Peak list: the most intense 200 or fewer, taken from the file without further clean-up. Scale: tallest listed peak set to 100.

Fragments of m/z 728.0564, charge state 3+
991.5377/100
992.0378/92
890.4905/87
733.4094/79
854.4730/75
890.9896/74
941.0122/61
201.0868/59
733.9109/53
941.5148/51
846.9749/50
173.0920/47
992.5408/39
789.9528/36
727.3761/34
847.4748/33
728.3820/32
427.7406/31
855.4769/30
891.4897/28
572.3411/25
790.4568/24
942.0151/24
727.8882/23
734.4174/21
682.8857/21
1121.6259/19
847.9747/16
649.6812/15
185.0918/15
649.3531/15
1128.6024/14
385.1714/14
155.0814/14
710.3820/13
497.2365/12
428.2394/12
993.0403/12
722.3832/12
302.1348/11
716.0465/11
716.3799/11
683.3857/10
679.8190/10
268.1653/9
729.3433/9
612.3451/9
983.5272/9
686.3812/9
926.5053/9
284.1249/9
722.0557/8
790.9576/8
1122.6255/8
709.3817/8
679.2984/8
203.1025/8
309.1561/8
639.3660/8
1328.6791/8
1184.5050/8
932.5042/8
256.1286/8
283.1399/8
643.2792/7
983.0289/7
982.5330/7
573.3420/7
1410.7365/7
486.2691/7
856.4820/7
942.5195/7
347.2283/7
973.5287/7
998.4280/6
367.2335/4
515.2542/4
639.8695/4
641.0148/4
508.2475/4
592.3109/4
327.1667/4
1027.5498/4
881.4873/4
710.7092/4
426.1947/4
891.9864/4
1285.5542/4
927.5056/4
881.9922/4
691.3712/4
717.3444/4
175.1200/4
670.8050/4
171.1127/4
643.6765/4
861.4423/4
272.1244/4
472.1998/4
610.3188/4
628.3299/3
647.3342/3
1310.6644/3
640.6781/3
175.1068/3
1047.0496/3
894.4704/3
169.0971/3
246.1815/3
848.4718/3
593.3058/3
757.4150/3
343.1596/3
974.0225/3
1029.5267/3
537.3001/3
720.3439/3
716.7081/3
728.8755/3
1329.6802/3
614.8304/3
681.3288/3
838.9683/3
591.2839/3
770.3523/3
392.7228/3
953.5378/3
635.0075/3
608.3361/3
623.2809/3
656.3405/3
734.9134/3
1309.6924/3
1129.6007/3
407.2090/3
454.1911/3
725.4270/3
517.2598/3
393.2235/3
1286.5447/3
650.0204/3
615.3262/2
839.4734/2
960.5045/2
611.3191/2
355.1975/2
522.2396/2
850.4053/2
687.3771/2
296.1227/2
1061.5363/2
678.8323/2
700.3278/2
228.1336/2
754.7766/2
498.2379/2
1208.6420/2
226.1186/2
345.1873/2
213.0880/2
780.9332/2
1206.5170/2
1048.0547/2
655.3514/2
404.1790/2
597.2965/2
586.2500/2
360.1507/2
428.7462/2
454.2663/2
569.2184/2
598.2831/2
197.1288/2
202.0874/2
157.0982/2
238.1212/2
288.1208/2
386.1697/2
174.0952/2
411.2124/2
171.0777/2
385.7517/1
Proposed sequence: AETTSNITSRPAVPANPQTVK
Estimated confidence: 99%
Also possible: none in contention
Mods: none; Molecular formula: C92H156N28O33; Calculated mass: 2181.1390 Da; From protein: Transcription initiation factor TFIID subunit 4B (TAF4B, Q92750); Location: 138-158; Measured neutral mass: 2181.147 Da
What each peak is: 169.0971 [internal PA]; 171.1127 [internal AV]; 173.0920 [a2]; 174.0952 [a2 iso1]; 175.1068 [internal TT-CO]; 185.0918 [internal TT-H2O]; 197.1288 [internal VP]; 201.0868 [b2]; 203.1025 [internal TT]; 226.1186 [internal PQ]; 228.1336 [internal NI]; 246.1815 [y2]; 268.1653 [internal PAV]; 283.1399 [internal PAN]; 284.1249 [b3-H2O]; 302.1348 [b3]; 309.1561 [internal PQT-H2O]; 327.1667 [internal PQT]; 345.1873 [internal TSR]; 347.2283 [y3]; 385.1714 [b4-H2O]; 404.1790 [internal TTSN]; 427.7406 [y8²⁺]; 428.2394 [y8²⁺ iso1]; 472.1998 [b5-H2O]; 508.2475 [internal PANPQ]; 572.3411 [y5]; 573.3420 [y5 iso1]; 586.2500 [b6-H2O]; 639.3660 [y12²⁺]; 639.8695 [y12²⁺ iso1]; 682.8857 [y13²⁺]; 683.3857 [y13²⁺ iso1]; 686.3812 [y6]; 717.3444 [b7]; 722.0557 [precursor-H2O³⁺]; 733.4094 [y14²⁺]; 733.9109 [y14²⁺ iso1]; 734.4174 [y14²⁺ iso2]; 734.9134 [y14²⁺ iso3]; 757.4150 [y7]; 789.9528 [y15²⁺]; 790.4568 [y15²⁺ iso1]; 790.9576 [y15²⁺ iso2]; 846.9749 [y16²⁺]; 847.4748 [y16²⁺ iso1]; 847.9747 [y16²⁺ iso2]; 848.4718 [y16²⁺ iso3]; 854.4730 [y8]; 855.4769 [y8 iso1]; 856.4820 [y8 iso2]; 881.4873 [y17-H2O²⁺]; 881.9922 [y17-H2O²⁺ iso1]; 890.4905 [y17²⁺]; 890.9896 [y17²⁺ iso1]; 891.4897 [y17²⁺ iso2]; 891.9864 [y17²⁺ iso3]; 932.5042 [y18-NH3²⁺]; 941.0122 [y18²⁺]; 941.5148 [y18²⁺ iso1]; 942.0151 [y18²⁺ iso2]; 942.5195 [y18²⁺ iso3]; 953.5378 [y9]; 982.5330 [y19-H2O²⁺]; 983.0289 [y19-H2O²⁺ iso1]; 983.5272 [y19-H2O²⁺ iso2]; 991.5377 [y19²⁺]; 992.0378 [y19²⁺ iso1]; 992.5408 [y19²⁺ iso2]; 993.0403 [y19²⁺ iso3]; 1047.0496 [y20-H2O²⁺]; 1121.6259 [y11]; 1122.6255 [y11 iso1]; 1310.6644 [b13-H2O]; 1328.6791 [b13]; 1329.6802 [b13 iso1]

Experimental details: Sample source (organism): Homo sapiens. The sample: strain: HEK293T; material: cells. Digestion protease: trypsin. Precursors were fragmented using HCD.